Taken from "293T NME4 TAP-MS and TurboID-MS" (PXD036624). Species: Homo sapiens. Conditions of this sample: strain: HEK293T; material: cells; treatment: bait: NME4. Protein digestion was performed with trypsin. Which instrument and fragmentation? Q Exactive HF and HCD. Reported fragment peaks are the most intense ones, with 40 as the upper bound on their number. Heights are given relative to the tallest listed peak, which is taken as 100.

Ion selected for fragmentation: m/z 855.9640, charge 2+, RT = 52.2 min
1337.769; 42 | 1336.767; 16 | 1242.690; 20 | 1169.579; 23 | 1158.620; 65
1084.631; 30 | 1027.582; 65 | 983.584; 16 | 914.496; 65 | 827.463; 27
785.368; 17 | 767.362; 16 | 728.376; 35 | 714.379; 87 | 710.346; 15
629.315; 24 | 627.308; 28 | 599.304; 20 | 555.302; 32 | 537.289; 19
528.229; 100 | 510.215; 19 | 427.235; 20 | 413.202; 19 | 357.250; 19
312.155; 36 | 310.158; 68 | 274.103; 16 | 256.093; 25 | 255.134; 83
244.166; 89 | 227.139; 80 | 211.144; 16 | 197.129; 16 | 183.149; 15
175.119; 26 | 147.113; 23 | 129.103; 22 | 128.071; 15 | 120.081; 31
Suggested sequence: [+26.0157]-VEGTDVTGIEEVVIPK [probable]
Modified residues: an acetaldehyde adduct on the N-terminus
Precursor error: +2.8 ppm
Bonds covered: 10 of 15
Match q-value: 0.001
Protein's organism: Homo sapiens
Precursor neutral mass: 1709.913 Da
Order not fixed by the main ion series: V1-E2, I9-V13
Matched peaks:
1337.769; 42 = ? | 1336.767; 16 = ? | 1242.690; 20 = ? | 1169.579; 23 = ? | 1158.620; 65 = ?
1084.631; 30 = y(10) | 1027.582; 65 = ? | 983.584; 16 = y(9) | 914.496; 65 = ? | 827.463; 27 = ?
785.368; 17 = b(8) | 767.362; 16 = b(8)-H2O | 728.376; 35 = ? | 714.379; 87 = ? | 710.346; 15 = ?
629.315; 24 = ? | 627.308; 28 = ? | 599.304; 20 = ? | 555.302; 32 = ? | 537.289; 19 = ?
528.229; 100 = b(5) | 510.215; 19 = b(5)-H2O | 427.235; 20 = ? | 413.202; 19 = b(4) | 357.250; 19 = y(3)
312.155; 36 = b(3) | 310.158; 68 = ? | 274.103; 16 = GTD internal | 256.093; 25 = GTD-H2O internal | 255.134; 83 = b(2)
244.166; 89 = y(2) | 227.139; 80 = a(2) | 211.144; 16 = IP internal | 197.129; 16 = ? | 183.149; 15 = IP-CO internal
175.119; 26 = ? | 147.113; 23 = y(1) | 129.103; 22 = y(1)-H2O | 128.071; 15 = ? | 120.081; 31 = ?